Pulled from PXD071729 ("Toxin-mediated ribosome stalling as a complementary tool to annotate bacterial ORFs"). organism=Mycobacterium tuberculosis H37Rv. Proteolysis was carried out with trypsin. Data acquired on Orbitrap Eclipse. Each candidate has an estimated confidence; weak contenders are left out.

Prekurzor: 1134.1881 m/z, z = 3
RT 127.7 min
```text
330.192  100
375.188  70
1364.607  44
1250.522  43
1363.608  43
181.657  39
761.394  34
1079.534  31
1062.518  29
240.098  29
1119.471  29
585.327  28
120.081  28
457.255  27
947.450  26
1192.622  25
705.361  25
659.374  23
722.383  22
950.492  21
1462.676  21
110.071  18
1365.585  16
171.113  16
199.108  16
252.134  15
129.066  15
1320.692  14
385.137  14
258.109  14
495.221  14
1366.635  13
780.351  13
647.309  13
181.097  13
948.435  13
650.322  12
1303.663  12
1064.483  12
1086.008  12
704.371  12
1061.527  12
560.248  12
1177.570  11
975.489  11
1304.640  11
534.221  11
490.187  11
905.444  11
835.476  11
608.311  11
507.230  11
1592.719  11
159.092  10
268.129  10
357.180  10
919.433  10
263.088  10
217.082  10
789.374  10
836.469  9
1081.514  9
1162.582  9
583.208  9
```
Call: ADFEALYHGDMLVEGDTSEQLEDLHPLPTAS
Probability: 99%
Next best: none in contention
Mods: none
Formula: C148H222N36O54S
Error: -0.8 ppm
Matched intensity: 44%
Bond coverage: 15 of 30
Protein's organism: Mycobacterium tuberculosis
Annotation: y4 375.19; b12 isotope 1364.61; b11 1250.52; b12 1363.61; y10 1079.53; b10 1119.47; y6 585.33; F immonium 120.08; y11 1192.62; y7 722.38; y9 950.49; b13 1462.68; H immonium 110.07; y12 1320.69; EDLH internal 495.22; b6 647.31; y12-NH3 1303.66; y7-H2O 704.37; y10-H2O 1061.53; b10^2 560.25; b5 534.22; y17^2 905.44; y8 835.48; y4-H2O 357.18